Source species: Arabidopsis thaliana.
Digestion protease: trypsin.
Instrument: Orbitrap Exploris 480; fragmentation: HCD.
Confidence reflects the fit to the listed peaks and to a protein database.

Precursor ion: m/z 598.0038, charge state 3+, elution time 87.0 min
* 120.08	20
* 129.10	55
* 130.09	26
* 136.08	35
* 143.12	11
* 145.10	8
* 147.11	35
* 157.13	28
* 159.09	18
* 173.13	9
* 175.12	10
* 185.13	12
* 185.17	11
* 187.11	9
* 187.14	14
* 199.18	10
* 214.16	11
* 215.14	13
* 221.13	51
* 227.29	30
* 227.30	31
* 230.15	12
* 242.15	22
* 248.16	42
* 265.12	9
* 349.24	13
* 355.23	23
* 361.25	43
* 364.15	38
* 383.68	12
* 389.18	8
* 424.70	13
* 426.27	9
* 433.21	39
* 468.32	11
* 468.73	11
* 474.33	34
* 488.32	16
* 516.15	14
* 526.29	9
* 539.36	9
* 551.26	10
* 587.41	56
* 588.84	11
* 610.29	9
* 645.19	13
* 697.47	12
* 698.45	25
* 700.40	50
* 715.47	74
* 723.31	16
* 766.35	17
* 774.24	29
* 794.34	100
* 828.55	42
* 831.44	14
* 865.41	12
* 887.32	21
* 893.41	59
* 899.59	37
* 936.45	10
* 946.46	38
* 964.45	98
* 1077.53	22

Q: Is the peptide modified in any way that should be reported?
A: Nope.

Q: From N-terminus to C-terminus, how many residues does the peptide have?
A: The peptide is 18 residues long.

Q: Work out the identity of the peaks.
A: 147.11 = y1; 248.16 = y2; 361.25 = y3; 474.33 = y4; 587.41 = y5; 715.47 = y6; 828.55 = y7; 899.59 = y8; 551.26 = b6; 723.31 = b8; 794.34 = b9; 893.41 = b10; 964.45 = b11; 1077.53 = b12; 129.10 = y1-18; 130.09 = y1-17; 230.15 = y2-18; 697.47 = y6-18; 698.45 = y6-17; 349.24 = y6-18^2+; 766.35 = a9; 936.45 = a11; 157.13 = int AL-28; 185.13 = int AL; 187.14 = int LT-28; 214.16 = int LQ-28; 215.14 = int LT; 242.15 = int LQ; 355.23 = int LQL; 426.27 = int ALQL; 468.32 = int LQLI

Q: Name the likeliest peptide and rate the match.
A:
1. GGLGEHGDAVALQLILTK [99%]

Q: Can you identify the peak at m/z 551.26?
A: The ion b6 gives the peak at m/z 551.26; it corresponds to the first 6 residues (GGLGEH), charge 1+.

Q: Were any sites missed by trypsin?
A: No missed cleavages.

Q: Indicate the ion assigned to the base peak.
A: The signal at m/z 794.34 is annotated b9: the first 9 residues (GGLGEHGDA), charge 1+.